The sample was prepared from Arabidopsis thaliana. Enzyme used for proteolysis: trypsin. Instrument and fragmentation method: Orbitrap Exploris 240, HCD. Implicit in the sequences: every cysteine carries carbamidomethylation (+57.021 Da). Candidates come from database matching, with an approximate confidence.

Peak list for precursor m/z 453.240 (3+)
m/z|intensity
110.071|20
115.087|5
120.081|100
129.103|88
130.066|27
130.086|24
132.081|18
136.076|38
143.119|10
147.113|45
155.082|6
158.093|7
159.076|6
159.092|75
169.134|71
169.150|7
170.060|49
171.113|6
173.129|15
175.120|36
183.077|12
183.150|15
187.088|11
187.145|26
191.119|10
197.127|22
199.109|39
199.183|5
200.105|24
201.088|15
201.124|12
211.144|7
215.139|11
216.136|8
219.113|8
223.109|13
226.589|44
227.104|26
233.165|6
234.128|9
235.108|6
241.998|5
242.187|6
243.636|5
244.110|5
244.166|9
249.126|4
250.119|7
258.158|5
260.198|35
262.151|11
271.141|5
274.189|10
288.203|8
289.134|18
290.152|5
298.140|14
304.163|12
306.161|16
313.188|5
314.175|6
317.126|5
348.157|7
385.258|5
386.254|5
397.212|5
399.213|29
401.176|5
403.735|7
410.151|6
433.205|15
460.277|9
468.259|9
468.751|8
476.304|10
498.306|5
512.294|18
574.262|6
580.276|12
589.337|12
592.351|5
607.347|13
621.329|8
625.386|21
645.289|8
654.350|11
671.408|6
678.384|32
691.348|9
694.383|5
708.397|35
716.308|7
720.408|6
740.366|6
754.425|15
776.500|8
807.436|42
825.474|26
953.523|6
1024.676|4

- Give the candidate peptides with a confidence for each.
  * WFAQAELIHSR, probability 99%

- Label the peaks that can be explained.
  120.081 imm F
159.092 imm W
807.436 y7-H2O
175.120 y1
399.213 y3
825.474 y7
200.105 y3^2
625.386 y5
110.071 imm H
512.294 y4
306.161 a2
754.425 y6
262.151 y2
468.259 y8-H2O^2
468.751 y8-NH3^2
158.093 y1-NH3
716.308 b6-NH3
314.175 internal AEL
953.523 y8
271.141 internal AQA
313.188 y5^2

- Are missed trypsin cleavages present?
  No missed cleavages.

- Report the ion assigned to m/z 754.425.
  That's y6 at m/z 754.425, in other words the last 6 residues (ELIHSR), charge 1+.

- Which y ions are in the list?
  y1, y2, y3, y4, y5, y6, y7 and y8.